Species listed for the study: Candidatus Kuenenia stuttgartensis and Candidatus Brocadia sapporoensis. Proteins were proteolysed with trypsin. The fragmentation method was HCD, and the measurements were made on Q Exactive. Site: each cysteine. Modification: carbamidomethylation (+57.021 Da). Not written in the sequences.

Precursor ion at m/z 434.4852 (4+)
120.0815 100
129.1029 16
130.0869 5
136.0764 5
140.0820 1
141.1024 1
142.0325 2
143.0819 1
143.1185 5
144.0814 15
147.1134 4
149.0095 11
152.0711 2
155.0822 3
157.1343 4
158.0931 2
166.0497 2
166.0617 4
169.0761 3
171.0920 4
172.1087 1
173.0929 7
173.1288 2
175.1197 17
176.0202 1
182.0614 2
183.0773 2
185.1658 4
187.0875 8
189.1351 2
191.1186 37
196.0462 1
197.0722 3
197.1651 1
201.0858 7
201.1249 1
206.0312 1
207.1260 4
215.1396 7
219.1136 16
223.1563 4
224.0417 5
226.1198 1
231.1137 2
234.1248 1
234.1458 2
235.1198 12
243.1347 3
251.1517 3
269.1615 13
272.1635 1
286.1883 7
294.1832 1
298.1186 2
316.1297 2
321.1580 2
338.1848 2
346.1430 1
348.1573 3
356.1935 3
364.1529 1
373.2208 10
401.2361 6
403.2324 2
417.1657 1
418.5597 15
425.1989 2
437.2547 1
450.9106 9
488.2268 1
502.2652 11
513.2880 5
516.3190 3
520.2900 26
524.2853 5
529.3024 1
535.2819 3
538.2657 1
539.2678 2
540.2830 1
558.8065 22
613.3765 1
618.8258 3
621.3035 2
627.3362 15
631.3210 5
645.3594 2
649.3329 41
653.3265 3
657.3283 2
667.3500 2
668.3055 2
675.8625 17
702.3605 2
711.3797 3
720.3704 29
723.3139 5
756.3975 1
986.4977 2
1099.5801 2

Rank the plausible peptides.
IEAAPHISDREIVER
Match probability: 0.99

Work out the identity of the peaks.
y1-NH3 (158.09), y1 (175.12), a2 (215.14), b2 (243.13), internal HIS (338.18), y12++++ (356.19), y6++ (401.24), y3 (403.23), y10+++ (418.56), y11+++ (450.91), y8++ (502.27), y4 (516.32), y9++ (558.81), y10-NH3++ (618.83), y10++ (627.34), y5 (645.36), y11-NH3++ (667.35), y11++ (675.86), y12++ (711.38), y8-NH3 (986.50), y9-NH3 (1099.58)